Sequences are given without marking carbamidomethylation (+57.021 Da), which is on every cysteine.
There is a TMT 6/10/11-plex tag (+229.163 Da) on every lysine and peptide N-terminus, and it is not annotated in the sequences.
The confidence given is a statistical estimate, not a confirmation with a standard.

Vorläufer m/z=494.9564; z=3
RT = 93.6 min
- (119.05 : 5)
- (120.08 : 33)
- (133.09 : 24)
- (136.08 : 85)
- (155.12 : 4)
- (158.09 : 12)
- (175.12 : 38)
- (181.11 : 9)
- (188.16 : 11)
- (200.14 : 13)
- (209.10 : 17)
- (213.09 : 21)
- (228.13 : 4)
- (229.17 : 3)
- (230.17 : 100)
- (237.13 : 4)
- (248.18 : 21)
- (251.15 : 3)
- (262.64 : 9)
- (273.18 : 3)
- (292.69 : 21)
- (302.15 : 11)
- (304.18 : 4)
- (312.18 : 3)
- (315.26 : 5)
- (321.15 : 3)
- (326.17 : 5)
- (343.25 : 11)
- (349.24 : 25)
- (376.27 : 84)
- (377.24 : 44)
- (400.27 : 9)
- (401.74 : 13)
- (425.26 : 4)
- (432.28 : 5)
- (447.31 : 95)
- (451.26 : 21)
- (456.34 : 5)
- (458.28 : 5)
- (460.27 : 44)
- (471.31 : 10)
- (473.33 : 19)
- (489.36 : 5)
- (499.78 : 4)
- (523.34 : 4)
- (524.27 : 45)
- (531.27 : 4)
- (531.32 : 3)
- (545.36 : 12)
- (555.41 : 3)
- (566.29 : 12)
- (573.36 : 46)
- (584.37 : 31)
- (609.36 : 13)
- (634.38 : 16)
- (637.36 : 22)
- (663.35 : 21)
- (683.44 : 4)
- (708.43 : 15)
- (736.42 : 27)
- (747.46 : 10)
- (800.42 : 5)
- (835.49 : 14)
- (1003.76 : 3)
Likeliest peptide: FM(ox)IYVHAK
Probability correct: 0.99
Modified residues: oxidation on M2
Molecular formula: C65[13C]8H113N13[15N]2O15S
Calculated monoisotopic mass: 1481.8470 Da
Matched intensity: 65%
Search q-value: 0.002
Neutral mass: 1481.847 Da
Interpreted peaks:
| m/z | ion |
|---|---|
| 120.08 | imm F |
| 136.08 | imm Y |
| 181.11 | internal HA-CO |
| 209.10 | internal HA |
| 230.17 | cleaved tag |
| 237.13 | internal VH |
| 292.69 | y3 2+ |
| 349.24 | a1 |
| 376.27 | y1 |
| 377.24 | b1 |
| 447.31 | y2 |
| 460.27 | b2-CH4SO |
| 524.27 | b2 |
| 573.36 | b3-CH4SO |
| 584.37 | y3 |
| 609.36 | a3 |
| 637.36 | b3 |
| 683.44 | y4 |
| 736.42 | b4-CH4SO |
| 800.42 | b4 |
| 835.49 | b5-CH4SO |

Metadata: Digestion protease: trypsin. Instrument = Q Exactive; fragmentation = HCD.